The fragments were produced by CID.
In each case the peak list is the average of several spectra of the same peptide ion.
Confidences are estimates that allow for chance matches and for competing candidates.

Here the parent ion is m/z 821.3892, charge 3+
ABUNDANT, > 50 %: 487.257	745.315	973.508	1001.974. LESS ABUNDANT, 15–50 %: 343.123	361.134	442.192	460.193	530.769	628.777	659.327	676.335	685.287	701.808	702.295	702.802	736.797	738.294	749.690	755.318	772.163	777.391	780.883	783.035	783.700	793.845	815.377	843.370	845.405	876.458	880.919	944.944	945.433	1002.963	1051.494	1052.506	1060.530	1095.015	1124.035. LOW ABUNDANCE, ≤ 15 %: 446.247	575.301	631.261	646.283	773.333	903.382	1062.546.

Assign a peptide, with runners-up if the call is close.
DTGSVNQAEDKEQSPVTTEPTTK 99%

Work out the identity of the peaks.
973.508 y(9)
487.257 y(9)²⁺
1001.974 y(18)²⁺
745.315 b(14)²⁺
777.391 y(7)
701.808 b(13)²⁺
880.919 y(16)²⁺
530.769 y(10)²⁺
815.377 prec-H2O³⁺
793.845 b(15)²⁺
628.777 b(12)-H2O²⁺
876.458 y(8)
1051.494 y(19)²⁺
361.134 b(4)
676.335 y(6)
843.370 b(16)²⁺
1095.015 y(20)²⁺
1060.530 y(10)
944.944 y(17)²⁺
845.405 y(15)²⁺
685.287 b(7)-NH3
736.797 b(14)-NH3²⁺
945.433 y(17)²⁺ iso1
755.318 b(8)-H2O
783.035 y(22)³⁺
460.193 b(5)
702.295 b(7)
780.883 y(14)²⁺
343.123 b(4)-H2O
442.192 b(5)-H2O
659.327 y(12)²⁺
575.301 y(5)
446.247 y(4)
773.333 b(8)